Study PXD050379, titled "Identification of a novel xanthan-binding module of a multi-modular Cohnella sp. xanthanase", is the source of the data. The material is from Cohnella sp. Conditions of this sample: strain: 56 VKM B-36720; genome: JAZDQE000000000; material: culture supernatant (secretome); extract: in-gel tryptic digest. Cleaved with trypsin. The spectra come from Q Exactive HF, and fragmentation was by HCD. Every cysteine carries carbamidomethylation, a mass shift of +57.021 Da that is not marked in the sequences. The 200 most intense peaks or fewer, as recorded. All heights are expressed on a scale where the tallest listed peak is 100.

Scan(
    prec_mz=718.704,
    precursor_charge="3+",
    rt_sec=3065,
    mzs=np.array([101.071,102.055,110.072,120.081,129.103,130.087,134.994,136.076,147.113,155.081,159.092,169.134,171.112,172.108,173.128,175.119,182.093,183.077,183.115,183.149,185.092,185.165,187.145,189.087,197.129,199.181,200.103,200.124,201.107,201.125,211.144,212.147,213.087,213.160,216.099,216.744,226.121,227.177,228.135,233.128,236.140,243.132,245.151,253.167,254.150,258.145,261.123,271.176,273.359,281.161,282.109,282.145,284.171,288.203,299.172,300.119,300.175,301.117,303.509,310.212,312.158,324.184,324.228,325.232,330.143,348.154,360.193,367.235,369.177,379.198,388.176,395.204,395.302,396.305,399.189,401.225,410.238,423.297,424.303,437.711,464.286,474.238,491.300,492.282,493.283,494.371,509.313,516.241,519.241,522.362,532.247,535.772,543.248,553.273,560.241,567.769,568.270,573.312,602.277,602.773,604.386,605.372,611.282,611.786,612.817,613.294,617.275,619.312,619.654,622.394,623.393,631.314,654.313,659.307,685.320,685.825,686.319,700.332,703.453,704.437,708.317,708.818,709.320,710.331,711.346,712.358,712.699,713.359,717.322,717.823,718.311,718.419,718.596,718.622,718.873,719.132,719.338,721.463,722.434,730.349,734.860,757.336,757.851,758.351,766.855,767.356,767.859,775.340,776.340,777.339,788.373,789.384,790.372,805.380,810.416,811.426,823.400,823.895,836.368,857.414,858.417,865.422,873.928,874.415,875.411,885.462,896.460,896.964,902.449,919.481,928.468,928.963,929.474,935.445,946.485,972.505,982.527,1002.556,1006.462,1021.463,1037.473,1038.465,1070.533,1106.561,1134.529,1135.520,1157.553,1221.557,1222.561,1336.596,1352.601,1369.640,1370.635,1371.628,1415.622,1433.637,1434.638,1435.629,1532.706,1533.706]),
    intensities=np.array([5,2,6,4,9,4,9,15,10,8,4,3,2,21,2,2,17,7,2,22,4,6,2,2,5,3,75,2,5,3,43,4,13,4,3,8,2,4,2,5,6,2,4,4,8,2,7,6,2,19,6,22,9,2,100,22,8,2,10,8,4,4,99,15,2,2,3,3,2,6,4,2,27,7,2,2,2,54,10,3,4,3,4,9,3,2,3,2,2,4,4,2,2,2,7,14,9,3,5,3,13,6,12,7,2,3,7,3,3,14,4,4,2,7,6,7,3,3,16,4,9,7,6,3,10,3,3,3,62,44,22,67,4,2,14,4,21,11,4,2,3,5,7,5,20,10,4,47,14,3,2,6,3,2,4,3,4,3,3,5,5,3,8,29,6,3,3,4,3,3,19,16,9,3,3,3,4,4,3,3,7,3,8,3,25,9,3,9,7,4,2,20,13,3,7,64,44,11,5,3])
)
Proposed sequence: QAVPLLVPDSPYVGTGM[Oxidation]EHK (99%)
Mods: oxidation on M17
Identified fragments: y1 at 147.113; y2 at 284.171; y5 at 617.275; y7 at 775.340; y7 2+ at 388.176; y8 at 874.415; y8 2+ at 437.711; y9 at 1037.473; y9 2+ at 519.241; y10 at 1134.529; y10 2+ at 567.769; y11 at 1221.557; y11 2+ at 611.282; y12 at 1336.596; y13 at 1433.637; y14 at 1532.706; y14 2+ at 766.855; y15 2+ at 823.400; y17 2+ at 928.468; y17 3+ at 619.312; b2 at 200.103; b3 at 299.172; b5 at 509.313; b6 at 622.394; b7 at 721.463; y1-H2O at 129.103; y1-NH3 at 130.087; y3-H2O at 395.204; y5-CH4SO at 553.273; y7-CH4SO at 711.346; y7-H2O at 757.336; y8-CH4SO at 810.416; y10-CH4SO at 1070.533; y11-CH4SO at 1157.553; y11-H2O 2+ at 602.277; y13-CH4SO at 1369.640; y13-H2O at 1415.622; y13-H2O 2+ at 708.317; y14-CH4SO 2+ at 734.860; y14-H2O 2+ at 757.851; b2-H2O at 182.093; b2-NH3 at 183.077; b3-H2O at 281.161; b3-NH3 at 282.145; b4-NH3 at 379.198; b5-H2O at 491.300; b5-NH3 at 492.282; b6-H2O at 604.386; b6-NH3 at 605.372; b7-H2O at 703.453; b7-NH3 at 704.437; b10-H2O at 1002.556; a1 at 101.071; a2 at 172.108; a3 at 271.176; VP-CO internal at 169.134; AV internal at 171.112; PL-CO internal at 183.149; SP internal at 185.092; LV-CO internal at 185.165; VP internal at 197.129; LL-CO internal at 199.181; PL internal at 211.144; PD internal at 213.087; LV internal at 213.160; GTG internal at 216.099; LL internal at 227.177; PY-CO internal at 233.128; VGT internal at 258.145; PY internal at 261.123; PDS-H2O internal at 282.109; PDS internal at 300.119; VPL internal at 310.212; VPD internal at 312.158; PLL internal at 324.228; SPY-H2O internal at 330.143; SPY internal at 348.154; PYV internal at 360.193; VPDS internal at 399.189; VPLL internal at 423.297; PDSPYV internal at 659.307; Imm-E at 102.055; Imm-H at 110.072; Imm-Y at 136.076; b2 13C at 201.107; PL internal 13C at 212.147; b3 13C at 300.175; PLL internal 13C at 325.232; VPLL internal 13C at 424.303; b5-NH3 13C at 493.283; y10 2+ 13C at 568.270; y11 2+ 13C at 611.786; b6 13C at 623.393; y13-H2O 2+ 13C at 708.818; y13-H2O 2+ 13C2 at 709.320; y14-H2O 2+ 13C at 758.351; y14 2+ 13C at 767.356; y14 2+ 13C2 at 767.859; y7 13C at 776.340; y7 13C2 at 777.339; y15 2+ 13C at 823.895; y17 2+ 13C at 928.963; y11 13C at 1222.561; y13-CH4SO 13C at 1370.635; y13-CH4SO 13C2 at 1371.628; y13 13C at 1434.638; y13 13C2 at 1435.629; y14 13C at 1533.706